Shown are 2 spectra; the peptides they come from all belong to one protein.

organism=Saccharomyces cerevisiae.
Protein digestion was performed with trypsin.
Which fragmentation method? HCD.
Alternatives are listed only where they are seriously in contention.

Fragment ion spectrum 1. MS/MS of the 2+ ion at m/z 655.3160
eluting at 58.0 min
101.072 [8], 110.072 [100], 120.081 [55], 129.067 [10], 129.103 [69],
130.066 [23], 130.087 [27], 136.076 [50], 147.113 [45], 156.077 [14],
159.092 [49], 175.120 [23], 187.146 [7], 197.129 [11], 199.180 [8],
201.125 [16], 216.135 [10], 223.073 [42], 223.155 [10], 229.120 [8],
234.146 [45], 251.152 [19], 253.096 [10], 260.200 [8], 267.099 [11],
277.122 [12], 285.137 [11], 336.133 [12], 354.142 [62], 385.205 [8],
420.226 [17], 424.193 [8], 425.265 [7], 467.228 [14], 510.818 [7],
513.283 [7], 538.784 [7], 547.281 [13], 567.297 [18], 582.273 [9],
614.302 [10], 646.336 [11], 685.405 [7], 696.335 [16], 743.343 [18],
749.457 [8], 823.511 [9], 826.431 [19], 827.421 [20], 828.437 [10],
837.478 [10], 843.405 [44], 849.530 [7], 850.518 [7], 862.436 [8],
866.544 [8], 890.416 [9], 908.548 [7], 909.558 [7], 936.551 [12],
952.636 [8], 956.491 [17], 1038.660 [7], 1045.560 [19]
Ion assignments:
mz,ion
110.07,imm H
129.10,y1-H2O
354.14,b3
120.08,imm F
159.09,imm W
147.11,y1
234.15,y2
843.41,y6
130.09,y1-NH3
251.15,internal HI
567.30,y4
743.34,b6
420.23,y3
956.49,y7
696.34,y5
467.23,b4
547.28,y8²⁺
336.13,b3-H2O
216.14,y2-H2O
253.10,internal DH
614.30,b5
223.16,internal HI-CO
890.42,b7
Peptide: TDHIFEFWSK (prob. 99%)

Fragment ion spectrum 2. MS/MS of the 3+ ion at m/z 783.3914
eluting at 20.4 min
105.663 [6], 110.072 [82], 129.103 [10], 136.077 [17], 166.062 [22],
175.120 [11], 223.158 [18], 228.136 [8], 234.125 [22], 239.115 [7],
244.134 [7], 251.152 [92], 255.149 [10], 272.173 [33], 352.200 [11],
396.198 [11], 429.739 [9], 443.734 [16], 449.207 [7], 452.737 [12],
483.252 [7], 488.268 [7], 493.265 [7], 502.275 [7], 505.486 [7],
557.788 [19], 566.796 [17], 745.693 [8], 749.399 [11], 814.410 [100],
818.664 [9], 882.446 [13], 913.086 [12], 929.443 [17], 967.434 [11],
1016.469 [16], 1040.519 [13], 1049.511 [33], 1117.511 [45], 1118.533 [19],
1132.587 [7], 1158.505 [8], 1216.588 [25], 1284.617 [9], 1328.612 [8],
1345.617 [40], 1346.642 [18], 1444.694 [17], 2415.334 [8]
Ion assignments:
mz,ion
814.41,y7
251.15,b2
110.07,imm H
1117.51,y10
1345.62,y12
272.17,y2
1049.51,y20²⁺
1216.59,y11
557.79,b11-H2O²⁺
223.16,a2
929.44,y8
1444.69,y13
566.80,b11²⁺
443.73,b9-H2O²⁺
1016.47,y9
1040.52,y20-H2O²⁺
452.74,b9²⁺
749.40,b8-H2O
175.12,y1
352.20,b3
255.15,y2-NH3
745.69,y21³⁺
228.14,internal GGI
1328.61,y12-NH3
1132.59,b11
493.27,b10-H2O²⁺
502.28,b10²⁺
239.12,internal HT
Peptide: LHTGGISTHVEVTSDPNTTEPR (prob. 99%)

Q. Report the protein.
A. Presequence protease, mitochondrial (CYM1, P32898).

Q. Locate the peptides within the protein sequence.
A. LHTGGISTHVEVTSDPNTTEPR (612-633), TDHIFEFWSK (647-656).

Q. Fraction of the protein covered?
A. 3% coverage, from 32 of 989 residues.